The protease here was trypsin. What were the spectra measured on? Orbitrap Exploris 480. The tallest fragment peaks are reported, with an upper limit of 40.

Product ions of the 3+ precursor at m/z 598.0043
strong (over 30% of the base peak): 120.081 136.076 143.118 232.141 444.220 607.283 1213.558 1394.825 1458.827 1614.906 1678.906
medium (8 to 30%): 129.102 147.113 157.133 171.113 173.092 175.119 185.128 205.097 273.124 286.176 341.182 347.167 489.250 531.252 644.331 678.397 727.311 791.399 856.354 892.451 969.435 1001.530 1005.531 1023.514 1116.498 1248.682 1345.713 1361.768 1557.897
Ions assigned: [(1394.825, "y13-64"), (1458.827, "y13"), (120.081, "Imm-F"), (1614.906, "y15-64"), (136.076, "Imm-Y"), (143.118, "a2"), (1678.906, "y15"), (232.141, "y2"), (171.113, "b2"), (1361.768, "y12"), (175.119, "y1"), (1557.897, "y14-64"), (1248.682, "y11")]
Top candidate: IGYPLM(ox)IRPSFVLGGR
P(correct): 0.90
Molecular formula: C83H134N22O20S
Monoisotopic mass: 1790.9865 Da
Matched intensity: 50%
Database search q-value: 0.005
Measured neutral mass: 1790.991 Da
Residues the ladder does not order: M6-G14